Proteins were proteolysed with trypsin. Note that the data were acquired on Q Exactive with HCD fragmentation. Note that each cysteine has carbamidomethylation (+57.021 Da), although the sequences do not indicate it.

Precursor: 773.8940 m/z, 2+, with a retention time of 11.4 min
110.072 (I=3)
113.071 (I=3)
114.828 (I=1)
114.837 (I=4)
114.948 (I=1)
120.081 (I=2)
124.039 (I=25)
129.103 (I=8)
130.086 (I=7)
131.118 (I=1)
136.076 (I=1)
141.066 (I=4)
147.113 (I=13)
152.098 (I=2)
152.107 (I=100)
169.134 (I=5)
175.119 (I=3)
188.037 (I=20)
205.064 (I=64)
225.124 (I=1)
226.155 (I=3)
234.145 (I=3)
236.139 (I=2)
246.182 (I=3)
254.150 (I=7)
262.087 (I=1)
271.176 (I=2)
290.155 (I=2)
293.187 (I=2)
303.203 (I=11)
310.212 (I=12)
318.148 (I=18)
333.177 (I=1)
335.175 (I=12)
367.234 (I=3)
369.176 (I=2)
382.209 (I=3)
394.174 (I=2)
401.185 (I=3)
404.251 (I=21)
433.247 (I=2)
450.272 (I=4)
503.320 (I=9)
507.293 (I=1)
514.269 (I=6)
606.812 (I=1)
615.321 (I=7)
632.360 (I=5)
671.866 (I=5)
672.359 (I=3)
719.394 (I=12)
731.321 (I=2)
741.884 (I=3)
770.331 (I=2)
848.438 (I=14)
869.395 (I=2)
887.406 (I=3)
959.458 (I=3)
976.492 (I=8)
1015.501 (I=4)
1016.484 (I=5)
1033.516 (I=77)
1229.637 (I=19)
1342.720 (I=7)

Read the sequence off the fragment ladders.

The neutral mass calculated from the precursor m/z 773.8940 and charge 2+ is 1545.773 Da.

y ions, from the C-terminus, starting at water plus a proton (19.018):
y1 147.113: +128.095 = K
y2 246.182: +99.069 = V
y3 303.203: +57.021 = G
y4 404.251: +101.048 = T
y5 503.320: +99.069 = V
y6 632.360: +129.040 = E
y7 719.394: +87.034 = S
y8 848.438: +129.044 = E
y9 976.492: +128.054 = Q
y10 1033.516: +57.024 = G
y 1229.637: +196.121 = a mass that would fit P + V
y 1342.720: +113.083 = L/I
Last y -> MH+ (whole peptide): 204.06 = a mass that would fit G + M(+15.99)

b ladder, read from the N-terminal end, beginning with a proton (1.007):
b2 205.064: +204.057 = a mass that would fit G + M(+15.99)
b3 318.148: +113.084 = L/I
b 514.269: +196.121 = a mass that would fit P + V

Putting the steps together: [204.057 Da]L[196.121 Da]GQESEVTGVK. This is not a full sequence. L = Leu or Ile.

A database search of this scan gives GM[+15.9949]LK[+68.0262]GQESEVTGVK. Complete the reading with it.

204.057 Da is GM[+15.9949], whose residues add up to 204.057.
196.121 Da is K[+68.0262], whose residues add up to 196.121.
The peptide's calculated mass is 1545.771 Da.

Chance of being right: 0.99
Peaks accounted for:
* 147.113 = y1
* 246.182 = y2
* 303.203 = y3
* 404.251 = y4
* 503.320 = y5
* 632.360 = y6
* 719.394 = y7
* 848.438 = y8
* 976.492 = y9
* 1033.516 = y10
* 1229.637 = y11
* 615.321 = y11 2+
* 1342.720 = y12
* 671.866 = y12 2+
* 205.064 = b2
* 318.148 = b3
* 514.269 = b4
* 129.103 = y1-H2O
* 130.086 = y1-NH3
* 1015.501 = y10-H2O
* 1016.484 = y10-NH3
* 606.812 = y11-NH3 2+
* 141.066 = b2-CH4SO
* 254.150 = b3-CH4SO
* 450.272 = b4-CH4SO
* 507.293 = b5-CH4SO
* 290.155 = a3
* 310.212 = internal LK[+68.0262]
* 367.234 = internal LK[+68.0262]G
* 382.209 = internal K[+68.0262]GQ